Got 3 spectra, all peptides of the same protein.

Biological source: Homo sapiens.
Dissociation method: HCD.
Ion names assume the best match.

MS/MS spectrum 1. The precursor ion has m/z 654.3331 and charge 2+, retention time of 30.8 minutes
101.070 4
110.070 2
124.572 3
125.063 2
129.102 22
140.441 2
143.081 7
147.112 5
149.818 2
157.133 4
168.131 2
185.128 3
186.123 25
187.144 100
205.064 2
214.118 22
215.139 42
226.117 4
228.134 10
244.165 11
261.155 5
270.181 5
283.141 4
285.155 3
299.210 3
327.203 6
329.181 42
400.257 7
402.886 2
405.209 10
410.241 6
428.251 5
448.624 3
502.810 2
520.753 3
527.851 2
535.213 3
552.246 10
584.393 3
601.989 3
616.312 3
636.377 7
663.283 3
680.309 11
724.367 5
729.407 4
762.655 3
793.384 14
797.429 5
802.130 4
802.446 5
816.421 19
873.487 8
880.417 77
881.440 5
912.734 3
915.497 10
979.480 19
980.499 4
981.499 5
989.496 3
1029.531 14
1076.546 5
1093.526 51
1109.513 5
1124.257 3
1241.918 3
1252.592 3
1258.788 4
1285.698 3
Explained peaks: 147.112 (y1+), 261.155 (y2+), 405.209 (y4+), 552.246 (y5+), 680.309 (y6+), 793.384 (y7+), 880.417 (y8+), 979.480 (y9+), 1093.526 (y10+), 215.139 (b2+), 329.181 (b3+), 428.251 (b4+), 129.102 (y1-H2O+), 535.213 (y5-NH3+), 663.283 (y6-NH3+), 816.421 (y8-CH4SO+), 1029.531 (y10-CH4SO+), 410.241 (b4-H2O+), 187.144 (a2+), 400.257 (a4+), 186.123 (internal NV-CO), 205.064 (internal M[+15.9949]G), 214.118 (internal NV), 228.134 (internal LN), 327.203 (internal LNV), 101.070 (immonium Q)
Peptide call: TLNVSLQM[+15.9949]GSNK
P(correct): 0.99

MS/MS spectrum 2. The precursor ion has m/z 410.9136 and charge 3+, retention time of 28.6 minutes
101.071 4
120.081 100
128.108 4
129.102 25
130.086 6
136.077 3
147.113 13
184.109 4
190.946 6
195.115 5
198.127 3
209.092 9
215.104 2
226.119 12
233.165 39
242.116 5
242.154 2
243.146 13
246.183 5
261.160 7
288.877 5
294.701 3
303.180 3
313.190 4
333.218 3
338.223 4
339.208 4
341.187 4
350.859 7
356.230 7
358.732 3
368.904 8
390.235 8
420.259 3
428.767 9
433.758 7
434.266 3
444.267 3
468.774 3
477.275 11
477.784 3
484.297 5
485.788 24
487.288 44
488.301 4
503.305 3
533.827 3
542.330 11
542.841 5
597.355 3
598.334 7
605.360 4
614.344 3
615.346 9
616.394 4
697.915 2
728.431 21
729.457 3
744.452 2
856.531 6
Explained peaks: 147.113 (y1+), 246.183 (y2+), 333.218 (y3+), 390.235 (y4+), 487.288 (y5+), 615.346 (y6+), 728.431 (y7+), 856.531 (y8+), 428.767 (y8++), 485.788 (y9++), 542.330 (y10++), 261.160 (b2+), 129.102 (y1-H2O+), 130.086 (y1-NH3+), 477.275 (y9-NH3++), 233.165 (a2+), 226.119 (internal QP), 242.116 (internal PGS), 243.146 (internal NK), 356.230 (internal INK), 101.071 (immonium Q), 120.081 (immonium F)
Peptide call: FINKLQPGSVK
P(correct): 0.99

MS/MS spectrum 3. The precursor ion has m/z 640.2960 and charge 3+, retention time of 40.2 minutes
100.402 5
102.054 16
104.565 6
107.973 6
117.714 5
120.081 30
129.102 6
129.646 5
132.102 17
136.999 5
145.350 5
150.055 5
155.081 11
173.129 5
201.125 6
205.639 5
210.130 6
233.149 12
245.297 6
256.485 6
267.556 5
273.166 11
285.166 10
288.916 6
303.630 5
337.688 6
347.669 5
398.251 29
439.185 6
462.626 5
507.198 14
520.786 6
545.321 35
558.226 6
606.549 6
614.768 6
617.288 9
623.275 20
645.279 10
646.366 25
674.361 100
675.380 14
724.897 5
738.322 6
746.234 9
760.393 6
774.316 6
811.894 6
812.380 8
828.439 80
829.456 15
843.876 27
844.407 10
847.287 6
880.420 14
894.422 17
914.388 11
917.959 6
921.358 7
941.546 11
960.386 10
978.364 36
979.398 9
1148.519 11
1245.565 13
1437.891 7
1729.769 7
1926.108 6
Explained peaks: 132.102 (y1+), 233.149 (y2+), 774.316 (y6+), 921.358 (y7+), 978.364 (y8+), 623.275 (y11++), 285.166 (b2+), 398.251 (b3+), 545.321 (b4+), 273.166 (b4++), 674.361 (b5+), 337.688 (b5++), 828.439 (b7+), 843.876 (b14++), 646.366 (a5+), 155.081 (internal PG), 102.054 (immonium E), 120.081 (immonium F)
Peptide call: RQIFEPGLGM[+15.9949]EHC[+57.0215]DTL
P(correct): 0.99

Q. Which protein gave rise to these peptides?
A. Calponin-1 (CNN1, P51911).

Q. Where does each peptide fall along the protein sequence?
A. FINKLQPGSVK (63-73), RQIFEPGLGMEHCDTL (226-241), TLNVSLQMGSNK (240-251).

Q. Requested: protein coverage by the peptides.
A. A total of 37 of 297 residues (12%).